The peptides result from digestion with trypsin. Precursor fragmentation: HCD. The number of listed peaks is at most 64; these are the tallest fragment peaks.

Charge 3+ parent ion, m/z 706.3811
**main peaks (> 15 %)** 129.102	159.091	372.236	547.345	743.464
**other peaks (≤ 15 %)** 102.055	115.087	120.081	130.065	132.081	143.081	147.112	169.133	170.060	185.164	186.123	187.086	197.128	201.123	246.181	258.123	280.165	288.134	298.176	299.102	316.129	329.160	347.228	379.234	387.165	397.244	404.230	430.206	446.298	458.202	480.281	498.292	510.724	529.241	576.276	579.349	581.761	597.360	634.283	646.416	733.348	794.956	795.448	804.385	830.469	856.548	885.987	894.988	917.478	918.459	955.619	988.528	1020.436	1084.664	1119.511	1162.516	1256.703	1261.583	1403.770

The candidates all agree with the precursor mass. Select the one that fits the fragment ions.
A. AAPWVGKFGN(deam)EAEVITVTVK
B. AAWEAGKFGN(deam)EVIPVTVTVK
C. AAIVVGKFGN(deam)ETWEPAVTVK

Option B.

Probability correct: 99%
Identified fragments:
* 102.055 = imm. E
* 115.087 = a2
* 120.081 = imm. F
* 129.102 = y1-H2O
* 143.081 = b2
* 147.112 = y1
* 159.091 = imm. W
* 169.133 = int(PV-CO)
* 186.123 = int(GK)
* 197.128 = int(PV)
* 201.123 = int(VT)
* 246.181 = y2
* 258.123 = int(AW)
* 280.165 = int(PVT-H2O)
* 288.134 = int(WE-CO)
* 298.176 = int(PVT)
* 316.129 = int(WE)
* 329.160 = b3
* 347.228 = y3
* 372.236 = y7++
* 387.165 = int(AWE)
* 397.244 = int(PVTV)
* 404.230 = int(AGKF)
* 430.206 = a4
* 446.298 = y4
* 458.202 = b4
* 498.292 = int(PVTVT)
* 529.241 = b5
* 547.345 = y5
* 581.761 = b11++
* 597.360 = int(PVTVTV)
* 646.416 = y6
* 743.464 = y7
* 794.956 = y15++
* 830.469 = y16++
* 856.548 = y8
* 885.987 = y17-H2O++
* 894.988 = y17++
* 955.619 = y9
* 1084.664 = y10
* 1162.516 = b11
* 1256.703 = y12
* 1261.583 = b12
* 1403.770 = y13